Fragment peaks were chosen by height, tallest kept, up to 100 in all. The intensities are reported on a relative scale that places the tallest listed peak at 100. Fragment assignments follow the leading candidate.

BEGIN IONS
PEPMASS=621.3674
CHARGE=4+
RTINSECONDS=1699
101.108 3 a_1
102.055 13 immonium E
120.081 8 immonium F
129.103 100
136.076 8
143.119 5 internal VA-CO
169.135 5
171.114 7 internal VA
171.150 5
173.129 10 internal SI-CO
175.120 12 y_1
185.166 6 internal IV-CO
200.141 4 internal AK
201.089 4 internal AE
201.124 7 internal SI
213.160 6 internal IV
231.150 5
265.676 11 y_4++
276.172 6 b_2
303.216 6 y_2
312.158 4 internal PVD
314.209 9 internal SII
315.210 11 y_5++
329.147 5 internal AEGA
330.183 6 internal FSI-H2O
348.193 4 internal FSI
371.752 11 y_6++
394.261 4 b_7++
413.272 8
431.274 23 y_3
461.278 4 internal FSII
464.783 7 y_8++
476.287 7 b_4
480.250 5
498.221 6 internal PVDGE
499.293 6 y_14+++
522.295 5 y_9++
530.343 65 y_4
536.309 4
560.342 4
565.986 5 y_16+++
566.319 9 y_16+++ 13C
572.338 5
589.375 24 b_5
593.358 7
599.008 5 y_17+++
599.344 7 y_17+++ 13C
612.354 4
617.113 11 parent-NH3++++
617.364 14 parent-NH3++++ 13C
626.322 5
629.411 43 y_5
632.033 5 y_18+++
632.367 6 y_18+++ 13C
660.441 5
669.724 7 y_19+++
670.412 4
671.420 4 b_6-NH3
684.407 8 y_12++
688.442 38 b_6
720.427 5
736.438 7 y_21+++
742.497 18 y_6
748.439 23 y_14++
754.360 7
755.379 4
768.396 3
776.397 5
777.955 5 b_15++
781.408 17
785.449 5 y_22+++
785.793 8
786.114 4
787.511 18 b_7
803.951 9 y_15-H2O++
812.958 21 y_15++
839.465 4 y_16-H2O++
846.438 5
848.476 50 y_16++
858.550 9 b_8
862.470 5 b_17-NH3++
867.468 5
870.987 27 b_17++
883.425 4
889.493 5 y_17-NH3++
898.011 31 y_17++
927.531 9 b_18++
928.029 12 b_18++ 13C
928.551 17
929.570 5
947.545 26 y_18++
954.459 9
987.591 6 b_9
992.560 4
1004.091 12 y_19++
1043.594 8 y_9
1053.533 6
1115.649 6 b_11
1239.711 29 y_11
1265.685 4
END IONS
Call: KFSIIVVAEGAKPVDGELVVQKR (secure, 99%)
Explained intensity: 74%
Source protein: ATP-dependent 6-phosphofructokinase (pfkA, A0A1M6DFJ2)
Measured neutral mass: 2481.440 Da
Residues the ladder does not order: S3-I4, G10-A11, P13-V14, G16-E17

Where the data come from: Taxon: Desulfofundulus sp. TPOSR. The sample: strain: TPOSR (DSM 110707); genome: GCF_011393055.1; material: cells; treatment: lactate (20 mM) as electron donor; time: mid-exponential phase. Protein cleavage by trypsin. Instrument = Orbitrap Exploris 480; fragmentation = HCD.